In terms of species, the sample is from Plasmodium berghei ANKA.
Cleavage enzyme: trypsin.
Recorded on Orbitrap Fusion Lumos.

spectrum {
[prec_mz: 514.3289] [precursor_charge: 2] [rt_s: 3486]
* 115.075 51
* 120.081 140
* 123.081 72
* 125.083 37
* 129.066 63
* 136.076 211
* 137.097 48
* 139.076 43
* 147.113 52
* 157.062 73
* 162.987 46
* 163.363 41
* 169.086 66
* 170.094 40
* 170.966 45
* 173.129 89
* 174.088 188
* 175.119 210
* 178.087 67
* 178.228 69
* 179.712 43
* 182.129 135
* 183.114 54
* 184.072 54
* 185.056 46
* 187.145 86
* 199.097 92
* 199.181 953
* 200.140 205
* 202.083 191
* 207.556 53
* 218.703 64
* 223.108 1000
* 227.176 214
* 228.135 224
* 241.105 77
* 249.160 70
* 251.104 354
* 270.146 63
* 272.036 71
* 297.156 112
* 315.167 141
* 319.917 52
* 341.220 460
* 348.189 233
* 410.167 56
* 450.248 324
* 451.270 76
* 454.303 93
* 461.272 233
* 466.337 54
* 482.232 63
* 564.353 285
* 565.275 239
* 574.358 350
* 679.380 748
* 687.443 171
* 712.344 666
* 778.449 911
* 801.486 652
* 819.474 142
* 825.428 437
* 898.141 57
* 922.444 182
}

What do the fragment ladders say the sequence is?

With a charge of 2+, the precursor at m/z 514.3289 amounts to 1026.643 Da as a neutral molecule.

y series (read from the C-terminus; start 19.018, water plus a proton):
y1 147.113: +128.095 = K
y3 348.189: +201.076 = a gap consistent with N + S
y4 461.272: +113.083 = L/I
y5 574.358: +113.086 = L/I
y6 687.443: +113.085 = L/I
y7 801.486: +114.043 = N
From the end of the y ladder to the whole peptide (MH+): 226.16 = a gap consistent with L/I + L/I

From a start of one proton (1.007), the b ions read from the N-terminal end:
b2 227.176: +226.169 = a gap consistent with L/I + L/I
b3 341.220: +114.044 = N
b4 454.303: +113.083 = L/I

Reading, N- to C-terminus: (226.169 Da)NLLL(201.076 Da)K (unresolved stretches are given as masses). Read L as L or I.

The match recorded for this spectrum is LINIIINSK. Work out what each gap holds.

226.169 = LI (calculated 226.168)
201.076 = NS (calculated 201.075)
The peptide's calculated mass is 1026.644 Da.

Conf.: confident, 99%
Interpreted peaks: {"147.113": "y1", "348.189": "y3", "461.272": "y4", "574.358": "y5", "687.443": "y6", "801.486": "y7", "227.176": "b2", "341.220": "b3", "454.303": "b4", "199.181": "a2", "297.156": "int. INS-H2O", "315.167": "int. INS"}
Probably co-isolated: SYVDLYLR, charge 2, m/z 514.77; its peaks: y1 175.119, b2 251.104, y3 451.270, y4 564.353, y5 679.380, y6 778.449